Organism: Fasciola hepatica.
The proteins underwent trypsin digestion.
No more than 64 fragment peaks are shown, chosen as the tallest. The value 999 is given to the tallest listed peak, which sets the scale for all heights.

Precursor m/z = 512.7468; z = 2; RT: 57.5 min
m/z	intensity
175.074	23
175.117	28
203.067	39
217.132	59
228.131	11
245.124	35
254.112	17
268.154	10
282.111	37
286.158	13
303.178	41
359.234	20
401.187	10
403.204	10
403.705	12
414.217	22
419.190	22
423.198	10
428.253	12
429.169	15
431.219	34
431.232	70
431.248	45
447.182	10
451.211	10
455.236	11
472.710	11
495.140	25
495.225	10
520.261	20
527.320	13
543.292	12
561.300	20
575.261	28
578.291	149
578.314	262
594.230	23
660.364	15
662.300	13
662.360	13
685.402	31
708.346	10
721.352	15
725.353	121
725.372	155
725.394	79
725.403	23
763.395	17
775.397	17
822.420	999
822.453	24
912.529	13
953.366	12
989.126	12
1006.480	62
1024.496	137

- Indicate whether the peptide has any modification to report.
  No, none to report.

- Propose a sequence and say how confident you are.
    DSPFFQQR | 99%

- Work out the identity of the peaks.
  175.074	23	a2
175.117	28	y1
203.067	39	b2
217.132	59	?
228.131	11	?
245.124	35	?
254.112	17	?
268.154	10	?
282.111	37	b3-H2O
286.158	13	?
303.178	41	y2
359.234	20	?
401.187	10	?
403.204	10	y6-NH3++
403.705	12	?
414.217	22	y3-NH3
419.190	22	a4
423.198	10	?
428.253	12	?
429.169	15	b4-H2O
431.219	34	?
431.232	70	y3
431.248	45	?
447.182	10	b4
451.211	10	?
455.236	11	y7++
472.710	11	?
495.140	25	?
495.225	10	?
520.261	20	?
527.320	13	?
543.292	12	?
561.300	20	?
575.261	28	?
578.291	149	?
578.314	262	y4
594.230	23	?
660.364	15	?
662.300	13	?
662.360	13	?
685.402	31	?
708.346	10	y5-NH3
721.352	15	?
725.353	121	?
725.372	155	y5
725.394	79	?
725.403	23	?
763.395	17	?
775.397	17	?
822.420	999	y6
822.453	24	?
912.529	13	?
953.366	12	?
989.126	12	?
1006.480	62	?
1024.496	137	?

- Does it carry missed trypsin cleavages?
  Zero.

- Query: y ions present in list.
  y1, y2, y3, y4, y5, y6 and y7.